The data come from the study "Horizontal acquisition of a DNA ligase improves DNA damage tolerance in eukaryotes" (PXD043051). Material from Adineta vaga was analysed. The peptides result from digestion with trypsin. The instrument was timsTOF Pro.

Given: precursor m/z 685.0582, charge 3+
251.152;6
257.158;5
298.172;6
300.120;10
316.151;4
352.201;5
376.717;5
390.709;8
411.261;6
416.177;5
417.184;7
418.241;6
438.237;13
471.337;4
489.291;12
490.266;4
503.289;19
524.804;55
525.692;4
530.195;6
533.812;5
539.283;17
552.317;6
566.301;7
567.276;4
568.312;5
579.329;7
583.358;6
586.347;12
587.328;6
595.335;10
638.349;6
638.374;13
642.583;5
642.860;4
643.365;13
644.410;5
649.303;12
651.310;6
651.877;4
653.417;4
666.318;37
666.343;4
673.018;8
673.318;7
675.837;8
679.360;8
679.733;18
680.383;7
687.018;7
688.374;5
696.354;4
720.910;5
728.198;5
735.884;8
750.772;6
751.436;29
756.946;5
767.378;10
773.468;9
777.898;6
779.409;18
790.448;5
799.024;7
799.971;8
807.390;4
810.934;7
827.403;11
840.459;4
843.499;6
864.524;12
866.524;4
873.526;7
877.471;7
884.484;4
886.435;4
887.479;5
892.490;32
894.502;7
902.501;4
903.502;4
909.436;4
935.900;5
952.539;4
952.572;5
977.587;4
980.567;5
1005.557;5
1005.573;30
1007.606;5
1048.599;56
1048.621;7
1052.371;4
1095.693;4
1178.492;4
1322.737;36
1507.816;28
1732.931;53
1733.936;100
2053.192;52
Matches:
1. KGDDIHLLLPSILVTYQK | 99%
Modified residues: none
Calculated monoisotopic mass: 2052.1619 Da
Mass error: -4.5 ppm
Matched intensity: 35%
Backbone bonds with an ion: 10 of 17
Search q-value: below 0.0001
Residues whose order the peaks leave open: K1-D4, I5-H6, P10-S11, Y16-K18
Fragment annotation:
m/z 438.237: y3
m/z 539.283: y4
m/z 638.349: y5
m/z 751.436: y6
m/z 864.524: y7
m/z 1048.599: y9
m/z 524.804: y9²⁺
m/z 416.177: b4
m/z 666.318: b6
m/z 779.409: b7
m/z 892.490: b8
m/z 1005.573: b9
m/z 503.289: b9²⁺
m/z 595.335: b11²⁺
m/z 651.877: b12²⁺
m/z 649.303: b6-NH3
m/z 642.860: b12-H2O²⁺
m/z 643.365: b12-NH3²⁺
m/z 799.971: b15-NH3²⁺
m/z 411.261: int(LLPS)
Probably co-isolated: DTTPQWPIMHAQLLGVSR, charge 3, m/z 684.02; its peaks: y4 418.241, y6 644.410, y9 980.567, y13 1507.816, y15 1732.931